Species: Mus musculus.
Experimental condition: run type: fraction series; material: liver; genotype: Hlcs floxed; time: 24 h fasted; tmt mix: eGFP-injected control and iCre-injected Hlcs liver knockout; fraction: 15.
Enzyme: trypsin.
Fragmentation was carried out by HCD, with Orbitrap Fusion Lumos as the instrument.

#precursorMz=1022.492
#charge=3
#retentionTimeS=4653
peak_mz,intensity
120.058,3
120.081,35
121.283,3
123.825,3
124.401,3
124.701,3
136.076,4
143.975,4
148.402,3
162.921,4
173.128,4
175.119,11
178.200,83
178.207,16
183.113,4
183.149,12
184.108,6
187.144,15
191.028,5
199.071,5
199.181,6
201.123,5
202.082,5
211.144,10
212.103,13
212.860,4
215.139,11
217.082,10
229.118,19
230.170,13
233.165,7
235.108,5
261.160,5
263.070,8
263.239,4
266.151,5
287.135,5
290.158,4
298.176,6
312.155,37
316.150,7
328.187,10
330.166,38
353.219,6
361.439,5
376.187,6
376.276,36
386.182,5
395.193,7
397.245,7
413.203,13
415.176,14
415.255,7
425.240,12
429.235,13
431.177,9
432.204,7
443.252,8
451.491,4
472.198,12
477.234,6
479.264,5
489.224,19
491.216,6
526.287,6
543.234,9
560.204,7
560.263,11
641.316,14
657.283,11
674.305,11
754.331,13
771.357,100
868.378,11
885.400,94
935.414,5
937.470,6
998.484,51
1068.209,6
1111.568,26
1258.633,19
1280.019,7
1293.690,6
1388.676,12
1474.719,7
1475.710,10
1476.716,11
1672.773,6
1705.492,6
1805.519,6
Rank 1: LDTLVDFPISDLDM(+15.99)SEFLINPNAGPC(+57.02)R (95%)
Mods: oxidation on M14 and carbamidomethylation on C26; Calculated monoisotopic mass: 3064.4522 Da; Matched intensity: 70%; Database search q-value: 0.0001; Protein's organism: Mus musculus; Measured neutral mass: 3064.454 Da
Fragment ions: [(120.08, "imm(F)"), (175.12, "y1"), (183.15, "PI-CO internal"), (184.11, "NP-CO internal"), (187.14, "TL-CO internal"), (199.07, "DT-H2O internal"), (201.12, "a2"), (211.14, "PI internal"), (212.10, "NP internal"), (215.14, "TL internal"), (217.08, "DT internal"), (229.12, "b2"), (233.17, "FL-CO internal"), (261.16, "FL internal"), (263.07, "DM(+15.99) internal"), (298.18, "PIS internal"), (312.16, "b3-H2O"), (316.15, "ISD internal"), (328.19, "LVD internal"), (330.17, "b3"), (386.18, "y7^2+"), (413.20, "PISD internal"), (415.18, "y3-NH3"), (415.26, "a4"), (425.24, "b4-H2O"), (429.24, "DTLV internal"), (431.18, "SDLD internal"), (432.20, "y3"), (443.25, "b4"), (472.20, "y4-NH3"), (477.23, "SEFL internal"), (489.22, "y4"), (526.29, "PISDL internal"), (543.23, "y5-NH3"), (560.26, "y5"), (641.32, "PISDLD internal"), (657.28, "y6-NH3"), (674.31, "y6"), (754.33, "y7-NH3"), (771.36, "y7"), (868.38, "y8-NH3"), (885.40, "y8"), (998.48, "y9"), (1111.57, "y10"), (1258.63, "y11"), (1474.72, "y13"), (1475.71, "y13 M+1"), (1476.72, "y13 M+2"), (1672.77, "y15-CH4SO")]